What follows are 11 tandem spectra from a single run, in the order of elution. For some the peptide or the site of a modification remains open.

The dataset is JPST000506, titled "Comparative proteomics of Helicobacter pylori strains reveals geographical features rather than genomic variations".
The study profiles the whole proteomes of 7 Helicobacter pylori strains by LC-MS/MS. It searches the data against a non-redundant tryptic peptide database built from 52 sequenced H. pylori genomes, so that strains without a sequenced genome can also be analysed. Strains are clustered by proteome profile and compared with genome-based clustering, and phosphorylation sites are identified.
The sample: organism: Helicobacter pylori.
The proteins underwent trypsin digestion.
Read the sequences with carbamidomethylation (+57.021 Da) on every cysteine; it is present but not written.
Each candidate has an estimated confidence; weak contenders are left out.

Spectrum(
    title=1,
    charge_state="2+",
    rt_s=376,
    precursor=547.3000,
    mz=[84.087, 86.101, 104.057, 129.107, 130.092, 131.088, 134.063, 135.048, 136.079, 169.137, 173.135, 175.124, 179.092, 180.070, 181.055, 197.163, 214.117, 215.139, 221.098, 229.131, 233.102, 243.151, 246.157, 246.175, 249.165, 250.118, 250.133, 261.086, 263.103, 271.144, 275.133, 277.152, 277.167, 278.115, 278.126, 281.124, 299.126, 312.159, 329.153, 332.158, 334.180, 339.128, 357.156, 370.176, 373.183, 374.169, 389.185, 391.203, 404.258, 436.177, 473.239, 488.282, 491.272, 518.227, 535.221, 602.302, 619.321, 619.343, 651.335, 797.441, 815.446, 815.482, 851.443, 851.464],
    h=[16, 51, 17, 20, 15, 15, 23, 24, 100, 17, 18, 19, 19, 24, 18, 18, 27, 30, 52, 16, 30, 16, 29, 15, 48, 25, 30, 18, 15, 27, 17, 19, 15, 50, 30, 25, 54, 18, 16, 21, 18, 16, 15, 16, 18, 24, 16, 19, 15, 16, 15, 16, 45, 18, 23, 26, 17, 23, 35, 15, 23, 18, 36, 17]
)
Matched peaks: 246.157 [y2 +AR]; 488.282 [y4 +IE]; 851.464 [y7 +SLY]; 229.131 [y2-17]; 312.159 [b3-18]; 215.139 [a2]
Possible sequences:
1) IESLYIEAR, tentative
2) IESLYLEAR, tentative

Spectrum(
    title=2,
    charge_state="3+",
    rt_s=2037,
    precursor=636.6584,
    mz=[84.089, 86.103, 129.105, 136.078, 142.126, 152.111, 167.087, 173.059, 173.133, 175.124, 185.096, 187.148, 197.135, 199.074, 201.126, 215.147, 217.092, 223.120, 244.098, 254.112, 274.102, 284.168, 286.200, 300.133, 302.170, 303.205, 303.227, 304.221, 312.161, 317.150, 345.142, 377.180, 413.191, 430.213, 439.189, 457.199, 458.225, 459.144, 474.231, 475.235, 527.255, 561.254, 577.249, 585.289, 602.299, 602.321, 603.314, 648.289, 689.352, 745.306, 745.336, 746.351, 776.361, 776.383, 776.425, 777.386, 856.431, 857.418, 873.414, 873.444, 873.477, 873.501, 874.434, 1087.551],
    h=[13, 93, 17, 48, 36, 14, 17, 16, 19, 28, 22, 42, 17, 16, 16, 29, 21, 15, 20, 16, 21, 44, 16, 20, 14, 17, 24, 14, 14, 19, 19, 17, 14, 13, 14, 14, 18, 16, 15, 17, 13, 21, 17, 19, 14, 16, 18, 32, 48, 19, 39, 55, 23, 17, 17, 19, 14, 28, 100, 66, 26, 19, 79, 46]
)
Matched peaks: 303.205 [y2 +RK]; 152.111 [y2(2+)]; 602.321 [y5 +PSD]; 689.352 [y6 +S]; 776.383 [y7 +S]; 873.444 [y8 +P]; 1087.551 [y10 +TI]; 215.147 [b2 +LT]; 458.225 [b5 +DGA]; 585.289 [y5-17]; 856.431 [y8-17]; 197.135 [b2-18]; 312.161 [b3-18]; 187.148 [a2]; 302.170 [a3]; 274.102 [internal-TDG]; 345.142 [internal-TDGA]; 136.078 [imm(Y)]
Possible sequences:
1) LTDGAYSLTIPSSPSDRK, fairly confident
Bond coverage: 8 of 17

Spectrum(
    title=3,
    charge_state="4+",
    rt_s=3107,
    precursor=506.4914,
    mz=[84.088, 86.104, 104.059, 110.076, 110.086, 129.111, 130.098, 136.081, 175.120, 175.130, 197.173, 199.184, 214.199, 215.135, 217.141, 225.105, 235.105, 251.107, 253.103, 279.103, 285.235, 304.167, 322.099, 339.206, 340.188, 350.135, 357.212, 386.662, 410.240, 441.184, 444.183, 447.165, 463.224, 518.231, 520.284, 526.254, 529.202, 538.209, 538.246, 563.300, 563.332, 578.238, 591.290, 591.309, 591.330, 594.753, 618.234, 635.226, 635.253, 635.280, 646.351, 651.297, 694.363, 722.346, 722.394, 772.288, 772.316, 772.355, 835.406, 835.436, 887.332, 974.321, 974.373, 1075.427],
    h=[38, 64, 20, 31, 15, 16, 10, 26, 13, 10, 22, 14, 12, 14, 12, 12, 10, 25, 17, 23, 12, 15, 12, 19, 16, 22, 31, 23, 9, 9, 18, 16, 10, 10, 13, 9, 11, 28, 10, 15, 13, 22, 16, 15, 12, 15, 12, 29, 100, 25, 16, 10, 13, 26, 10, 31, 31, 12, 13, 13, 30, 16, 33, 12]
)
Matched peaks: 175.120 [y1 +R]; 304.167 [y2 +E]; 578.238 [y4 +NC]; 635.253 [y5 +G]; 772.316 [y6 +H]; 386.662 [y6(2+)]; 887.332 [y7 +D]; 444.183 [y7(2+)]; 974.373 [y8 +S]; 1075.427 [y9 +T]; 538.209 [y9(2+)]; 594.753 [y10(2+) +L]; 651.297 [y11(2+) +L]; 357.212 [b3 +KLD]; 520.284 [b4 +Y]; 591.309 [b5 +A]; 722.346 [b6 +M]; 835.436 [b7 +L]; 447.165 [y3-17]; 618.234 [y5-17]; 529.202 [y9-18(2+)]; 339.206 [b3-18]; 340.188 [b3-17]; 214.199 [a2]; 694.363 [a6]; 215.135 [internal-LT]; 235.105 [internal-YA]; 350.135 [internal-DYA]; 463.224 [internal-LDYA]; 129.111 [imm(R)]
Possible sequences:
1) KLDYAMLLTSDHGNCER, confident
Bond coverage: 13 of 16 | Protein's organism: Helicobacter pylori

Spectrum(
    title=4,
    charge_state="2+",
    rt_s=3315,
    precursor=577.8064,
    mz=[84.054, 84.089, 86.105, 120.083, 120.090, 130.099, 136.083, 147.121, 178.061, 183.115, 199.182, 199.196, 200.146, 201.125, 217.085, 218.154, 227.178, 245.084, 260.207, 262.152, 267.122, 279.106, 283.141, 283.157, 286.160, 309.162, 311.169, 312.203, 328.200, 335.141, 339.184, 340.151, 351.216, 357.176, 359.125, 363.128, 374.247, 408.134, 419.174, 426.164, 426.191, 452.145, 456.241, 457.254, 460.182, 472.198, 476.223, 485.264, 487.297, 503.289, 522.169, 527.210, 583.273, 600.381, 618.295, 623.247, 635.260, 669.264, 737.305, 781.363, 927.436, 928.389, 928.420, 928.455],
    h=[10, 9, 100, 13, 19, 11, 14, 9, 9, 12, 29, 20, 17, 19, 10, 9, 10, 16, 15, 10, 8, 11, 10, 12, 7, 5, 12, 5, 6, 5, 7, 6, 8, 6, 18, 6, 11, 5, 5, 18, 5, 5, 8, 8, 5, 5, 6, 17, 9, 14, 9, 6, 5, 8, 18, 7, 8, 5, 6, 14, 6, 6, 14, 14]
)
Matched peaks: 260.207 [y2 +LK]; 503.289 [y4 +EN]; 928.455 [y7 +FYD]; 227.178 [b2 +II]; 374.247 [b3 +F]; 781.363 [b6 +YDE]; 485.264 [y4-18]; 199.182 [a2]; 357.176 [internal-ENL]; 359.125 [internal-DEN]; 426.164 [internal-FYD]; 120.083 [imm(F)]
Possible sequences:
1) IIFYDENLK, confident
Bond coverage: 5 of 8

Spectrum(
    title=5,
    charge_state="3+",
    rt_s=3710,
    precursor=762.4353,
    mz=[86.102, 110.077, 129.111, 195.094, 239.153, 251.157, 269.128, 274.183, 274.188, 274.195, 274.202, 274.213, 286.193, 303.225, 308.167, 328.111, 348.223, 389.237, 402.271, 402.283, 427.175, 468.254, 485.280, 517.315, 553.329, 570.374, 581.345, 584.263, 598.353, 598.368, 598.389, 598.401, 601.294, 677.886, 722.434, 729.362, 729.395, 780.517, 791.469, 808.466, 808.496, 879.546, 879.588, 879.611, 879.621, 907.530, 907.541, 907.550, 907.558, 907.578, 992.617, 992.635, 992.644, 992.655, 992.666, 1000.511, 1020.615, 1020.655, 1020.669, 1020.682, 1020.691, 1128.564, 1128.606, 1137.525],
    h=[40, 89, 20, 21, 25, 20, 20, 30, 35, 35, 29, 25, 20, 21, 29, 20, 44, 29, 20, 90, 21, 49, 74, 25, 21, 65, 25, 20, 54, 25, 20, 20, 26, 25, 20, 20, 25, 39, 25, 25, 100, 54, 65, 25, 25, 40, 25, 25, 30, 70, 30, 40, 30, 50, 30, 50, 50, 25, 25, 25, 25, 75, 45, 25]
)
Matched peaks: 303.225 [y2 +RK]; 402.283 [y3 +V]; 517.315 [y4 +D]; 729.395 [y6 +PD]; 1000.511 [y9 +SAI]; 1128.606 [y11 +GA]; 485.280 [b4]; 598.368 [b5 +I]; 348.223 [b6(2+) +P]; 808.496 [b7 +L]; 907.578 [b8 +V]; 1020.655 [b9 +L]; 722.434 [b14(2+)]; 286.193 [y2-17]; 308.167 [y5-17(2+)]; 468.254 [b4-17]; 581.345 [b5-17]; 791.469 [b7-17]; 570.374 [b10-18(2+)]; 677.886 [b13-18(2+)]; 129.111 [a1]; 780.517 [a7]; 879.588 [a8]; 992.666 [a9]; 328.111 [internal-PDD]
Possible sequences:
1) RLTNIPLVLHGASAIPDDVRK, confident
Bond coverage: 13 of 20 | Protein's organism: Helicobacter pylori

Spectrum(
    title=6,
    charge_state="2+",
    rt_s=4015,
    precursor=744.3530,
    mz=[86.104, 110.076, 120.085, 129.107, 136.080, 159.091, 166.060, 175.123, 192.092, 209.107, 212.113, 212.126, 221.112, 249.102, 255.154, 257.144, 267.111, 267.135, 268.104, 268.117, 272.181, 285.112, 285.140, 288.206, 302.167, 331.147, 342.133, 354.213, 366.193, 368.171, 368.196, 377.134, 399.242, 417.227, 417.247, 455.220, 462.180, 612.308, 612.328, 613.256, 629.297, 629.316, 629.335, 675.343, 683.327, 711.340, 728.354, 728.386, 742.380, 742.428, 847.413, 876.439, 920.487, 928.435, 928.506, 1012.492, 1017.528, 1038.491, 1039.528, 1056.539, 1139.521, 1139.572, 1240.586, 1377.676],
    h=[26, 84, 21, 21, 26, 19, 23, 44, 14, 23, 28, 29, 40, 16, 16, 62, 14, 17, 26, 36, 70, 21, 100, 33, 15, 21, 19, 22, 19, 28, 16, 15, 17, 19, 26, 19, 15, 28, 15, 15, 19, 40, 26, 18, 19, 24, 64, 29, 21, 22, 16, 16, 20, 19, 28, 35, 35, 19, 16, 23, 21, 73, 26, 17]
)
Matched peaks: 175.123 [y1 +R]; 288.206 [y2 +L]; 417.247 [y3 +E]; 629.316 [y5 +PD]; 742.428 [y6 +L]; 928.506 [y7 +W]; 1056.539 [y8 +Q]; 285.140 [b2 +FH]; 399.242 [y3-18]; 612.308 [y5-17]; 1039.528 [y8-17]; 267.135 [b2-18]; 368.171 [b3-64]; 120.085 [a1]; 257.144 [a2]; 342.133 [internal-PDE]; 455.220 [internal-LPDE]; 462.180 [internal-M[+15.9949]QW]; 159.091 [imm(W)]
Possible sequences:
1) FHM[+15.9949]QWLPDELR, confident
Bond coverage: 8 of 10

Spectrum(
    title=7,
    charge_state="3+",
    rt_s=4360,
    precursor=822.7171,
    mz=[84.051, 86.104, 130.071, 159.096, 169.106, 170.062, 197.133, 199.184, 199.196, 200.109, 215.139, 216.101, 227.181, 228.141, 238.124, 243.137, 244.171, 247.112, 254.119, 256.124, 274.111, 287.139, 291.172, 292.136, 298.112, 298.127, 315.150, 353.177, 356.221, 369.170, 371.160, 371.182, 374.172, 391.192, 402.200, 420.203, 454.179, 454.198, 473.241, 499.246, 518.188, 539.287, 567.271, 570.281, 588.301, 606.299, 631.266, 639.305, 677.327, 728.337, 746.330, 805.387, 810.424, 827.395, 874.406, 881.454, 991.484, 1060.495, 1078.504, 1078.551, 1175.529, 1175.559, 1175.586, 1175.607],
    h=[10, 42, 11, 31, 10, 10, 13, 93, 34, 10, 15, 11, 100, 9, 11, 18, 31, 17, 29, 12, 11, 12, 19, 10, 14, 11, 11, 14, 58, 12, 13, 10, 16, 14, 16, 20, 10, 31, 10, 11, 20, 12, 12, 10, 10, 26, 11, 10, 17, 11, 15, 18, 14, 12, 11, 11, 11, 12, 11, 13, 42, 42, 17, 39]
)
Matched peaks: 244.171 [y2 +PK]; 874.406 [y8]; 473.241 [y9(2+) +A]; 1060.495 [y10 +D]; 292.136 [b2 +QY]; 391.192 [b3 +V]; 606.299 [b5 +SQ]; 677.327 [b6 +A]; 274.111 [b2-18]; 374.172 [b3-17]; 746.330 [b7-18]
Possible sequences:
1) QYVSQASVWQASADAPASDM[+15.9949]IPK, fairly confident
Bond coverage: 8 of 22

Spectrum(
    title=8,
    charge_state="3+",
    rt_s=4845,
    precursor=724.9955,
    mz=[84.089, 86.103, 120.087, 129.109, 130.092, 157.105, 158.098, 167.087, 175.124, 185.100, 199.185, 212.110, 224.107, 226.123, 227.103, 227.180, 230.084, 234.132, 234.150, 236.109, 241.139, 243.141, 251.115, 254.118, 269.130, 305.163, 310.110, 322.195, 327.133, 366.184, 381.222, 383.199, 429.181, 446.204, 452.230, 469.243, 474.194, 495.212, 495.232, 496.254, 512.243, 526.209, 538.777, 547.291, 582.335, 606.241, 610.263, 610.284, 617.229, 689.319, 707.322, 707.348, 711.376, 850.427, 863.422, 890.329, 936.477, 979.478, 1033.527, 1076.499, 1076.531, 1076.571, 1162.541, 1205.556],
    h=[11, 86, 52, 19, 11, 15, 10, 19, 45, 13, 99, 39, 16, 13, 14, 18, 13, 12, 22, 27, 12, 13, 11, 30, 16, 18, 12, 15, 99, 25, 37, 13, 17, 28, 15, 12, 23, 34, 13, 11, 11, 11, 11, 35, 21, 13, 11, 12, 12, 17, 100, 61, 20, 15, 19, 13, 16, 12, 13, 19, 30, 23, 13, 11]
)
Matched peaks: 234.150 [y2 +SK]; 381.222 [y3 +F]; 496.254 [y4 +D]; 610.284 [y5 +N]; 707.348 [y6 +P]; 863.422 [y8 +GV]; 979.478 [y19(2+)]; 130.092 [y1-17]; 689.319 [y6-18]; 617.229 [b7-18]
Possible sequences:
1) AGSGCTTFGSPSSLGVPNDFSK, fairly confident
Bond coverage: 7 of 21 | Protein's organism: Helicobacter pylori

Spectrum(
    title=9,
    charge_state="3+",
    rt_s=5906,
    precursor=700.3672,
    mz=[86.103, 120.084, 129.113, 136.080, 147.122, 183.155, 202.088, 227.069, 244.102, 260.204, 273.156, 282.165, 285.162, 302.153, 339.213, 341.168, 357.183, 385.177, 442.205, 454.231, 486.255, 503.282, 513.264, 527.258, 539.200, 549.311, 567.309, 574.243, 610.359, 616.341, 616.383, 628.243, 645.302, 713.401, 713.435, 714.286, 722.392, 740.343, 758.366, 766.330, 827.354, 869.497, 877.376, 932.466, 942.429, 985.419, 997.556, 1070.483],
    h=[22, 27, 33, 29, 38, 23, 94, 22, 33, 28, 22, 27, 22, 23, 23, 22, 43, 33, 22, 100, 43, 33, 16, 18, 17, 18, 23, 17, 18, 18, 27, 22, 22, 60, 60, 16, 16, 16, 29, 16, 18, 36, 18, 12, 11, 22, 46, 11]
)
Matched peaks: 260.204 [y2 +IK]; 503.282 [y4 +QD]; 616.383 [y5 +I]; 713.435 [y6 +P]; 869.497 [y8 +GV]; 997.556 [y10 +GA]; 202.088 [b2 +SN]; 574.243 [b6]; 645.302 [b7 +A]; 758.366 [b8 +L]; 486.255 [y4-17]; 385.177 [b4-17]; 442.205 [b5-17]; 628.243 [b7-17]; 740.343 [b8-18]; 985.419 [b11-18]; 273.156 [a3]; 285.162 [internal-VGAG]; 357.183 [internal-IQD]; 454.231 [internal-PIQD]
Possible sequences:
1) SNVTGDALSASVGAGVPIQDIK, fairly confident
Bond coverage: 10 of 21 | Protein's organism: Helicobacter pylori

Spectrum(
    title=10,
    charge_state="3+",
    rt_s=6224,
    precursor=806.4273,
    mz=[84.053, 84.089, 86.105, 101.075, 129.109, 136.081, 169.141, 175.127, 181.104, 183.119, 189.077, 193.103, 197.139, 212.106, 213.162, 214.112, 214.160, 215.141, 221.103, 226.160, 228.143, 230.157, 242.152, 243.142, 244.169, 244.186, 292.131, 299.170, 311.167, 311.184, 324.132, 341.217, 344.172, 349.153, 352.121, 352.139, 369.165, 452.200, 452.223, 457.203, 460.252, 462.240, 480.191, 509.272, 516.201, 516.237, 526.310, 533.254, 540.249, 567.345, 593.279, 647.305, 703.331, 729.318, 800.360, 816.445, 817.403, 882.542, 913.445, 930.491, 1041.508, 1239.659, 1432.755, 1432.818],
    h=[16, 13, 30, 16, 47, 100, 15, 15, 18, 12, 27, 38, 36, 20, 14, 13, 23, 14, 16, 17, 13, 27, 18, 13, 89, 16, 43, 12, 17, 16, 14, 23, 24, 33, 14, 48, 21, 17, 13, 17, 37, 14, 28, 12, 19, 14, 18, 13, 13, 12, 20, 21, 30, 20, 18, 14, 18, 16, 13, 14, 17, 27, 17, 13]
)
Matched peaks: 244.169 [y2 +PK]; 882.542 [y8]; 189.077 [b2 +MG]; 352.139 [b3 +Y]; 480.191 [b4 +Q]; 593.279 [b5 +I]; 226.160 [y2-18]; 567.345 [y5-17]; 1432.818 [y14-64]; 324.132 [a3]; 452.200 [a4]
Possible sequences:
1) MGYQIVTKPVM[+15.9949]GDVNAIQVLPK, fairly confident
Bond coverage: 6 of 21

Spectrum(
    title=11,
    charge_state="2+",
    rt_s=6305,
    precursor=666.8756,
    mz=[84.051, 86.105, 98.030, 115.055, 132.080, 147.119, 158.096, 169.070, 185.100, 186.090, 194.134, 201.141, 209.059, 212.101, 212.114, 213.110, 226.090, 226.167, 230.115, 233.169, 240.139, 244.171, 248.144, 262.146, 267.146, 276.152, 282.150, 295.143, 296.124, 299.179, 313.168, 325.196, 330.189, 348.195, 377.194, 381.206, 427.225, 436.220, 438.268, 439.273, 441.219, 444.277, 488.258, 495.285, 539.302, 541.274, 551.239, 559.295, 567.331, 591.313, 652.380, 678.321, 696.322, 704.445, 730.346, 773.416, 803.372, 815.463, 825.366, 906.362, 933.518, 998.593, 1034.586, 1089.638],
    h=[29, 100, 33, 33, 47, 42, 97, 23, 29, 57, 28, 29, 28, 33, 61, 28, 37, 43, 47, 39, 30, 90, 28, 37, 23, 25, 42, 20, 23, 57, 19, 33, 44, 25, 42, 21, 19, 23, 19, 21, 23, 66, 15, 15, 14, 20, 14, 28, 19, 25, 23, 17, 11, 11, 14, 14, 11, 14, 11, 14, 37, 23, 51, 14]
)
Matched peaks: 147.119 [y1 +K]; 244.171 [y2 +P]; 444.277 [y4 +SL]; 704.445 [y6 +FI]; 933.518 [y8 +TQ]; 1034.586 [y9 +T]; 186.090 [b2 +NA]; 299.179 [b3 +L]; 1089.638 [b10]; 815.463 [y7-17]; 282.150 [b3-17]; 158.096 [a2]; 330.189 [internal-FIS-18]; 348.195 [internal-FIS]; 377.194 [internal-TQF]
Possible sequences:
1) NALTTQFISLPK, confident
Bond coverage: 7 of 11 | Protein's organism: Helicobacter pylori